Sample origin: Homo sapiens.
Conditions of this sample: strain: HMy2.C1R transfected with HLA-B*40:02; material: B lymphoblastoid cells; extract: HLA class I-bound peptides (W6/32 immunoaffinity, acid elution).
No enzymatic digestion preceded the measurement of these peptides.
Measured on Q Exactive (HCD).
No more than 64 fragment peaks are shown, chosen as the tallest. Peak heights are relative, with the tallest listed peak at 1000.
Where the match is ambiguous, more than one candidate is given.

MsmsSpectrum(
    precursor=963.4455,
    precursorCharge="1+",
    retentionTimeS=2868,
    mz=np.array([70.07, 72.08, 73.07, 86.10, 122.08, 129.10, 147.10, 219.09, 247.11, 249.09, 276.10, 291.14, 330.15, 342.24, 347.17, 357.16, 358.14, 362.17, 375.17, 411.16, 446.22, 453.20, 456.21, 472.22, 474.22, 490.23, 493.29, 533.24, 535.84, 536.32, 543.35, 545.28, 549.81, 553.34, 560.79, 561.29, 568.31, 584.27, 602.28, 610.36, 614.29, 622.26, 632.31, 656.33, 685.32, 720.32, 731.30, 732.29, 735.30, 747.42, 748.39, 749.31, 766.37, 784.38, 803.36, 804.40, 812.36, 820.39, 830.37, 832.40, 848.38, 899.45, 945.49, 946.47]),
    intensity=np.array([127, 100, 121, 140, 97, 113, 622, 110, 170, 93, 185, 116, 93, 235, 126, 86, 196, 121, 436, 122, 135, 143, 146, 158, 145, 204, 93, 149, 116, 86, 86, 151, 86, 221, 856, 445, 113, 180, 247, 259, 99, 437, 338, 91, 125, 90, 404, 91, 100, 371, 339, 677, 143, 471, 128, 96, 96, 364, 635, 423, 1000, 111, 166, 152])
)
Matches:
1) SESGIQM(+15.99)VP [0.99]
Elemental formula: C39H66N10O16S
Monoisotopic mass: 962.4379 Da
Explained intensity: 42%
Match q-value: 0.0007
Source protein: Exosome complex component CSL4 (EXOSC1, Q9Y3B2)
Position in protein: 158-166
Taxon: Homo sapiens
Order not shown by the fragments: S1-I5
Interpreted peaks:
70.07  imm P
72.08  imm V
86.10  imm L/I
362.17  y3
375.17  internal QM(+15.99)V
446.22  a5
456.21  b5-H2O
472.22  y4-H2O
474.22  b5
490.23  y4
584.27  b6-H2O
602.28  b6
685.32  b7-CH4SO
731.30  b7-H2O
732.29  b7-NH3
749.31  b7
784.38  b8-CH4SO
820.39  a8
830.37  b8-H2O
848.38  b8
899.45  prec-CH4SO